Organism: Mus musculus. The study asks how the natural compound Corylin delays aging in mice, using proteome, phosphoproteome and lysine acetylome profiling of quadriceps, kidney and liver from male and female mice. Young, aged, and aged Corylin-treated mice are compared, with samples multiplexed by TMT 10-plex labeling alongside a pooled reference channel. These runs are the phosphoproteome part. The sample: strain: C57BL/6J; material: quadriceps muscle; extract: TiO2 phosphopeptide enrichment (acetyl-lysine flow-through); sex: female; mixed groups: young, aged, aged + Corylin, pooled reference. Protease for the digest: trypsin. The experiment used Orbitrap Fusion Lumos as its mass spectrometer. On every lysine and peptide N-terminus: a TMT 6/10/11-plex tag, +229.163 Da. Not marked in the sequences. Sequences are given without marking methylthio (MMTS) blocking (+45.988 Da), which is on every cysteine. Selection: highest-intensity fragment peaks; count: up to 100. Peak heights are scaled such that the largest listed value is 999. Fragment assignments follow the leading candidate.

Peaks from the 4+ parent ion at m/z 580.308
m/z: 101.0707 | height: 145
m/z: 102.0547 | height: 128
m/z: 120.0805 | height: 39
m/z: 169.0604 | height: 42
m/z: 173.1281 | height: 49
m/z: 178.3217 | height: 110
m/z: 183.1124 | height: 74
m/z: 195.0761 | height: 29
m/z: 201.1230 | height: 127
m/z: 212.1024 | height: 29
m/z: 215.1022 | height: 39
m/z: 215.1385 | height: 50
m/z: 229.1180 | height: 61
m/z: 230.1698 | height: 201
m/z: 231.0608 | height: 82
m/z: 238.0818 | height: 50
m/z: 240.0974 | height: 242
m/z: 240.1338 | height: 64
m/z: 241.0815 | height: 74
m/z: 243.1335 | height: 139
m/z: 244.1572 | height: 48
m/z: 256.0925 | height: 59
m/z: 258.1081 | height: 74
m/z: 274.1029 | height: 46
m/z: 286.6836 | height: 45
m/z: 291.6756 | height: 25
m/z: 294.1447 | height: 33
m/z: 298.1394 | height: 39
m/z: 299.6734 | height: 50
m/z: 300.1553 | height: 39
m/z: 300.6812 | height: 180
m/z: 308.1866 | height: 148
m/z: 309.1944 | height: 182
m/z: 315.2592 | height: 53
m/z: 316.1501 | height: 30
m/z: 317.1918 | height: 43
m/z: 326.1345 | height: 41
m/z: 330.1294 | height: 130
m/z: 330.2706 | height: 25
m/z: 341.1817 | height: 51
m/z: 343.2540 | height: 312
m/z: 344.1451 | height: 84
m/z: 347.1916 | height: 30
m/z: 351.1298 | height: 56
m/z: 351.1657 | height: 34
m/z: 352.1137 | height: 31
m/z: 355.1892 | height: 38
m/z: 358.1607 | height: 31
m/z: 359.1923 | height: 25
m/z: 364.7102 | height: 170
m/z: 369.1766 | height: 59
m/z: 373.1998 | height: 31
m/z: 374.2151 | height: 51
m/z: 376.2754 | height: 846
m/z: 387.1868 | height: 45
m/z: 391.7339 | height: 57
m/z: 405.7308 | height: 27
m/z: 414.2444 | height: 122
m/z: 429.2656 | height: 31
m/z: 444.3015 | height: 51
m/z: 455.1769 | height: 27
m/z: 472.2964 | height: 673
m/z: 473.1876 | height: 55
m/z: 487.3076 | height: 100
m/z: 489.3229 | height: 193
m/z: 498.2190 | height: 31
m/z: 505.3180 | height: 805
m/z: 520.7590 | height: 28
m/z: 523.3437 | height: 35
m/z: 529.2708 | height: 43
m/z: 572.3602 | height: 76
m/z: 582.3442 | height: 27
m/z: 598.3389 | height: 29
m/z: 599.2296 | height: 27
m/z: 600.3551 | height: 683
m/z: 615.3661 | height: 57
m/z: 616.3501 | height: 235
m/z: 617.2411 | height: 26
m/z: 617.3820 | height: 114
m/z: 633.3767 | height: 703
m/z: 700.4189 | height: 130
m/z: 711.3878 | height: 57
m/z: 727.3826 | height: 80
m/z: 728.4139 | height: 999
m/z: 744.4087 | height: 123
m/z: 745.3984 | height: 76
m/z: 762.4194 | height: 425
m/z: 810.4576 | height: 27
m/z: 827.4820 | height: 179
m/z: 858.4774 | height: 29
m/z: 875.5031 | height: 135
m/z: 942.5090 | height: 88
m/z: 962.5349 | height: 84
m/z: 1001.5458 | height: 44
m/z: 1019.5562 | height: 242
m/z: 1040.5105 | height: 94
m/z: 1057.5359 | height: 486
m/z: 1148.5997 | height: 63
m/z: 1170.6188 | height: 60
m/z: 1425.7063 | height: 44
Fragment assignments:
  728.4139 b4
  376.2754 y1
  505.3180 y2
  633.3767 y3
  600.3551 b3
  472.2964 b2
  1057.5359 b7
  762.4194 y4
  343.2540 b1
  240.0974 EQ-18 internal
  1019.5562 y7
  616.3501 y3-17
  230.1698 tag ion
  827.4820 b5
  308.1866 y3-18^2
  101.0707 immonium Q
  243.1335 LE internal
  875.5031 y5
  330.1294 VDD internal
  700.4189 a4
  102.0547 immonium E
  201.1230 SL internal
  744.4087 y4-18
  487.3076 y2-18
  1040.5105 b7-17
  942.5090 b6
  344.1451 DDL internal
  962.5349 y6
  231.0608 DD internal
  572.3602 a3
  745.3984 y4-17
  183.1124 SL-18 internal
  258.1081 EQ internal
  1148.5997 y8
  229.1180 DL internal
  1170.6188 b8
  256.0925 EGS-18 internal
  711.3878 b4-17
  615.3661 y3-18
  473.1876 DDLE internal
  315.2592 a1
  444.3015 a2
  215.1385 LE-28 internal
  173.1281 SL-28 internal
  244.1572 y2-18^2
  274.1029 EGS internal
  387.1868 LEGS internal
  1425.7063 b11-18
  1001.5458 y7-18
  317.1918 y3^2
  300.1553 LEG internal
  215.1022 VD internal
  373.1998 y4-17^2
  358.1607 DLE internal
  858.4774 y5-17
  582.3442 b3-18
  810.4576 b5-17
Sequence: LEQQVDDLEGSLEQEK (prob. 99%)
Calculated mass: 2317.2055 Da
Explained intensity: 80%
Bond coverage: 15 of 15
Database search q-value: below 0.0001
Measured neutral mass: 2317.203 Da
Residues whose order the peaks leave open: none